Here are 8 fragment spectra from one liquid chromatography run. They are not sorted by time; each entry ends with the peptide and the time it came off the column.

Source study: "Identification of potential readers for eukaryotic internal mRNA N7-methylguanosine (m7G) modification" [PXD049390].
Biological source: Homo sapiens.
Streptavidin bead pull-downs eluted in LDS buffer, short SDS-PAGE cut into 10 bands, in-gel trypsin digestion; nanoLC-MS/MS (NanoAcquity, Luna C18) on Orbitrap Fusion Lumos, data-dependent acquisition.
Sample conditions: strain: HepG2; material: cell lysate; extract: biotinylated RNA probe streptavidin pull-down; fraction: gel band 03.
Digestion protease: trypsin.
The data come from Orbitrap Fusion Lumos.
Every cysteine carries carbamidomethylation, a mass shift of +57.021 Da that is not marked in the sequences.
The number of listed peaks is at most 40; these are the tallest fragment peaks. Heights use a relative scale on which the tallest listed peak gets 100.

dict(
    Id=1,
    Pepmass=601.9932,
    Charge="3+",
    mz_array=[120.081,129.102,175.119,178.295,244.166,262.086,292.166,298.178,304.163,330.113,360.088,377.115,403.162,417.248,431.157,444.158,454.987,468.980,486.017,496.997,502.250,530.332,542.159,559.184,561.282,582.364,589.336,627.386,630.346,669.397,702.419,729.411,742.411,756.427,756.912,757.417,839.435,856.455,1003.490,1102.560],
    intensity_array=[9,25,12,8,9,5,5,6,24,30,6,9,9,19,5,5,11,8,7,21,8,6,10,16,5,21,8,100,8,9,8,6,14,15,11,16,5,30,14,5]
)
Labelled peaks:
244.166 → y2 +PK
630.346 → y5 +EEK
729.411 → y6 +V
1003.490 → y8 +NC
502.250 → y8^2
1102.560 → y9 +V
756.912 → y13^2
292.166 → b2 +KY
589.336 → b5 +PSI
702.419 → b6 +I
129.102 → y1-H2O
757.417 → y13^2 iso1
Best hit: KYPSIIVNCVEEKPK, probability 0.99
Further peaks fit a co-eluting peptide: EAM(ox)NDPLLER (2+), giving y1 175.119, y2 304.163, y3 417.248, y4 530.332, y5 627.386, y6 742.411, y7 856.455
Elution time: 18.8 minutes

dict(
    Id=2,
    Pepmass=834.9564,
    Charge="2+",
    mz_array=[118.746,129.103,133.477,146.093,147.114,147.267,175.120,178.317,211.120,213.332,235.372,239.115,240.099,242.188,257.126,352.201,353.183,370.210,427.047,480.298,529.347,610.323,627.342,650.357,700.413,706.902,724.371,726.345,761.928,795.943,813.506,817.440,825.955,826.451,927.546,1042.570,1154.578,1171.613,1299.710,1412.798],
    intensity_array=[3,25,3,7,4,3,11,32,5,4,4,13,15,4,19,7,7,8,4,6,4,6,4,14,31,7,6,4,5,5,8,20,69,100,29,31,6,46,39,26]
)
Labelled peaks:
175.120 → y1 +R
529.347 → y4 +QLL
700.413 → y6 +GN
813.506 → y7 +I
927.546 → y8 +N
1042.570 → y9 +D
1171.613 → y10 +E
1299.710 → y11 +K
650.357 → y11^2
1412.798 → y12 +I
706.902 → y12^2
257.126 → b2 +QQ
370.210 → b3 +I
1154.578 → y10-NH3
761.928 → y13-H2O^2
239.115 → b2-H2O
240.099 → b2-NH3
352.201 → b3-H2O
353.183 → b3-NH3
480.298 → b4-H2O
610.323 → b5-NH3
724.371 → b6-H2O
825.955 → precursor-H2O^2
826.451 → precursor-NH3^2
242.188 → internal-IK
Best hit: QQIKEDNIGNQLLR, probability 0.99
Elution time: 19.9 minutes

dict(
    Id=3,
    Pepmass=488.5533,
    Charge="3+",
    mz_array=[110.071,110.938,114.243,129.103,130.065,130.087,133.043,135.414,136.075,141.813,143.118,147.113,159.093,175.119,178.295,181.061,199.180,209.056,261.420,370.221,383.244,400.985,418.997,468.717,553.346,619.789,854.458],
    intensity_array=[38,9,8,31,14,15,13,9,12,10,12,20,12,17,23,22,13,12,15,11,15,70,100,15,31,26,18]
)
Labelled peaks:
147.113 → y1 +K
383.244 → y3 +HV
553.346 → y5 +GI
370.221 → y6^2 +W
854.458 → y7 +D
619.789 → y10^2 +CSH
129.103 → y1-H2O
130.087 → y1-NH3
209.056 → b2-NH3
110.071 → Imm-H
133.043 → Imm-C(cam)
159.093 → Imm-W
Best hit: (pyro)-QNCSHDWGIHVK, probability 0.99
Elution time: 18.6 minutes

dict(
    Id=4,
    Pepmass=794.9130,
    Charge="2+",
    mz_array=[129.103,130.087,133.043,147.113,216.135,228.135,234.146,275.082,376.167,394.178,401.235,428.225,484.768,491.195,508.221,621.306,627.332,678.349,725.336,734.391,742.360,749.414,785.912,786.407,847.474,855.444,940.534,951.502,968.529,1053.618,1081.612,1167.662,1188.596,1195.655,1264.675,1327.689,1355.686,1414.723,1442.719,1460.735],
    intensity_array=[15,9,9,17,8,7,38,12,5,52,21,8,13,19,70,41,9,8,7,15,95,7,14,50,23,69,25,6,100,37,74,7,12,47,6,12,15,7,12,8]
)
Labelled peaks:
147.113 → y1 +K
234.146 → y2 +S
394.178 → y3 +C
508.221 → y4 +N
621.306 → y5 +I
734.391 → y6 +I
847.474 → y7 +I
1188.596 → y10 +PED
401.235 → b3 +RIM
627.332 → b5 +PE
742.360 → b6 +D
855.444 → b7 +I
428.225 → b7^2
968.529 → b8 +I
484.768 → b8^2
1081.612 → b9 +I
1195.655 → b10 +N
1355.686 → b11 +C
678.349 → b11^2
1442.719 → b12 +S
129.103 → y1-H2O
130.087 → y1-NH3
216.135 → y2-H2O
376.167 → y3-H2O
491.195 → y4-NH3
1414.723 → y12-H2O
725.336 → b6-NH3
951.502 → b8-NH3
940.534 → a8
1053.618 → a9
1167.662 → a10
1327.689 → a11
785.912 → precursor-H2O^2
786.407 → precursor-NH3^2
228.135 → internal-IN
275.082 → internal-NC
133.043 → Imm-C(cam)
Best hit: RIMPEDIIINCSK, probability 0.99
Elution time: 21.5 minutes

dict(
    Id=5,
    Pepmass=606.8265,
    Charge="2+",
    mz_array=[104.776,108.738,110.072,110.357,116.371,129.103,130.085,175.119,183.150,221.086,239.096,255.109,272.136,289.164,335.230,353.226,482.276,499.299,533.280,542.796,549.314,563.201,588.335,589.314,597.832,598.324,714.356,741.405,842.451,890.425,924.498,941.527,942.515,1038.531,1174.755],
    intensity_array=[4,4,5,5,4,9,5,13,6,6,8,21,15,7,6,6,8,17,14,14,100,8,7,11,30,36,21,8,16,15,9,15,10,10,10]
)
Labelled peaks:
175.119 → y1 +R
289.164 → y3 +GG
499.299 → y5 +PI
741.405 → y7 +NQ
842.451 → y8 +T
941.527 → y9 +V
549.314 → y10^2 +R
272.136 → b2 +DR
714.356 → b6
924.498 → b8 +PI
1038.531 → b10 +GG
482.276 → y5-NH3
255.109 → b2-NH3
597.832 → precursor-H2O^2
598.324 → precursor-NH3^2
Best hit: DRVTNQPIGGR, probability 0.99
Elution time: 12.9 minutes

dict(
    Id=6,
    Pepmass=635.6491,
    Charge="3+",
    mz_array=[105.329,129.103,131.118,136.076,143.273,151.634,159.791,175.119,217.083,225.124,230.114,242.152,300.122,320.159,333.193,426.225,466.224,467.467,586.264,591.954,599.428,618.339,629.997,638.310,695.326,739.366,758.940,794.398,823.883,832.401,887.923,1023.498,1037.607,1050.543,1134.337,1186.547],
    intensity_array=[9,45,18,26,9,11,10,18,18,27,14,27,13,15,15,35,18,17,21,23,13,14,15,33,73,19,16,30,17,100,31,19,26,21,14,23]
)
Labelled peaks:
175.119 → y1 +R
426.225 → y3 +HN
638.310 → y5 +PD
695.326 → y6 +G
794.398 → y7 +V
1023.498 → y9 +TQ
1186.547 → y10 +Y
739.366 → y12^2 +YK
832.401 → y14^2 +GE
242.152 → b2 +IQ
823.883 → y14-NH3^2
887.923 → y15-NH3^2
225.124 → b2-NH3
230.114 → internal-TQ
136.076 → Imm-Y
Best hit: IQGEYKYTQVGPDHNR, probability 0.99
Elution time: 15.3 minutes

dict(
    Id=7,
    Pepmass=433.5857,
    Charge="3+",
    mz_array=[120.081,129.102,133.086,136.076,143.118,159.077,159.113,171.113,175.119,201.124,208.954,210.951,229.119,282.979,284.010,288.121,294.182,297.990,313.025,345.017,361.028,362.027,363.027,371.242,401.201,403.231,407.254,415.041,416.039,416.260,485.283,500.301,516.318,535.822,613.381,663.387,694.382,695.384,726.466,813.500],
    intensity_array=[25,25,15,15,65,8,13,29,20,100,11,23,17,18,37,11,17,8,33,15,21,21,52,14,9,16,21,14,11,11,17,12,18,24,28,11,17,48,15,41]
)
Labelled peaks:
175.119 → y1 +R
371.242 → y3 +PV
485.283 → y4 +N
613.381 → y5 +K
726.466 → y6 +L
813.500 → y7 +S
407.254 → y7^2
500.301 → y9^2 +SV
535.822 → y10^2 +A
229.119 → b2 +DL
201.124 → a2
Best hit: DLASVSLKNPVR, probability 0.99
Elution time: 19.7 minutes

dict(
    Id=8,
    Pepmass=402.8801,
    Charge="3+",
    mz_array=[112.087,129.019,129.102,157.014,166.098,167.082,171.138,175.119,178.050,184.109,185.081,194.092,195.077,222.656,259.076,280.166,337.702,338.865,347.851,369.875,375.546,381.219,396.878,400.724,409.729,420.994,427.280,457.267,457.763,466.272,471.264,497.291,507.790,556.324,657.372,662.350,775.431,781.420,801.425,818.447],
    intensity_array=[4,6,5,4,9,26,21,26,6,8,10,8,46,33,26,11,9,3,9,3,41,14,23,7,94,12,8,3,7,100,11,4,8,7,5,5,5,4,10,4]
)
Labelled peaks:
175.119 → y1 +R
222.656 → y3^2 +LR
337.702 → y5^2 +TE
381.219 → y6^2 +S
818.447 → y7 +G
409.729 → y7^2
466.272 → y8^2 +L
427.280 → y3-NH3
556.324 → y4-NH3
657.372 → y5-NH3
801.425 → y7-NH3
400.724 → y7-H2O^2
457.267 → y8-H2O^2
457.763 → y8-NH3^2
259.076 → b2-NH3
396.878 → precursor-H2O^3
112.087 → Imm-R-NH3
Best hit: QM(ox)LGSTELRR, probability 0.99
Elution time: 14.4 minutes